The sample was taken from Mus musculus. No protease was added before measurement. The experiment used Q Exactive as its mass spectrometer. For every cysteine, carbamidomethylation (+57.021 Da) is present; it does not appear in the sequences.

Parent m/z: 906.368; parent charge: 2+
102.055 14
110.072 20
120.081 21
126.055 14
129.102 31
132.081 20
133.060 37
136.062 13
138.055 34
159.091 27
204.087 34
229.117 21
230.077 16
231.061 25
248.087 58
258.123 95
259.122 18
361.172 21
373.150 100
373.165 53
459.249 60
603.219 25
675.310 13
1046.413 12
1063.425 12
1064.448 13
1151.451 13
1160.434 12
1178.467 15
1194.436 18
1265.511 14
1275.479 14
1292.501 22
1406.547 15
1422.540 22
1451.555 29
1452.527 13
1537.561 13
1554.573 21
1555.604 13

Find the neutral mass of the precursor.
1810.721 Da, i.e. (m/z − 1.00728) × 2.

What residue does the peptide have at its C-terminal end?
Asparagine (N)

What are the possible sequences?
AWDFNDNKCNGEIDN
Confidence in the match: 0.99

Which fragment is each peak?
  102.055 imm. E
  120.081 imm. F
  133.060 y1
  159.091 imm. W
  229.117 ID internal
  230.077 y2-H2O
  231.061 y2-NH3
  248.087 y2
  258.123 b2
  361.172 y3
  373.150 b3
  1046.413 y9-NH3
  1151.451 b9
  1178.467 y10
  1265.511 b10
  1275.479 y11-NH3
  1292.501 y11
  1422.540 y12-NH3
  1451.555 b12
  1537.561 y13-NH3

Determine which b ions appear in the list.
b2, b3, b9, b10 and b12.

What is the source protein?
Pancreatic alpha-amylase 2a5 (Amy2a5, P00688), residues 148 to 162; it is shared, with other genes numbering 2.

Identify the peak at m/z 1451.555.
The peak at m/z 1451.555 is assigned to b12, which represents the first 12 residues (AWDFNDNKCNGE), charge 1+.